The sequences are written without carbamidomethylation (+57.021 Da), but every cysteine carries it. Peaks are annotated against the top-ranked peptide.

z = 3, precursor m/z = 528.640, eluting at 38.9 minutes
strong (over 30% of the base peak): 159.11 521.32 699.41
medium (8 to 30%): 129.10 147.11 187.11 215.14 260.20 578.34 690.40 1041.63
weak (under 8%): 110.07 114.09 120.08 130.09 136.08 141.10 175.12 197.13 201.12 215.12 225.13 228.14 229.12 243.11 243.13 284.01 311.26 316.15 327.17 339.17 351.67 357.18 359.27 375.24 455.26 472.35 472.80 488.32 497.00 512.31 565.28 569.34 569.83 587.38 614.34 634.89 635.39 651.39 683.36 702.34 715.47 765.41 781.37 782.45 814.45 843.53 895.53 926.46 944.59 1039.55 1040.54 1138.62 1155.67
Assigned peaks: 147.11 y1, 260.20 y2, 359.27 y3, 472.35 y4, 587.38 y5, 715.47 y6, 843.53 y7, 472.80 y8^2+, 1041.63 y9, 521.32 y9^2+, 1155.67 y10, 578.34 y10^2+, 634.89 y11^2+, 699.41 y12^2+, 187.11 b2, 316.15 b3, 129.10 y1-H2O, 130.09 y1-NH3, 512.31 y9-H2O^2+, 569.34 y10-H2O^2+, 569.83 y10-NH3^2+, 690.40 y12-H2O^2+, 159.11 a2, 201.12 internal-VE-CO, 215.14 internal-EL-CO, 225.13 internal-EL-H2O, 228.14 internal-LN, 229.12 internal-VE, 243.13 internal-EL, 327.17 internal-PTQ, 339.17 internal-ELN-H2O, 357.18 internal-ELN, 455.26 internal-PTQK, 635.39 y11^2+ isotope
Putative peptide: SVELNPTQKDLVLK (99%)
Modifications: none; Calculated monoisotopic mass: 1582.8930 Da; Cleavages seen: 12 of 13; Neutral mass: 1582.898 Da; Order not shown by the fragments: S1-V2

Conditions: Taxonomy: Homo sapiens. The protein sample was treated with trypsin for digestion. Method used for fragmentation: HCD.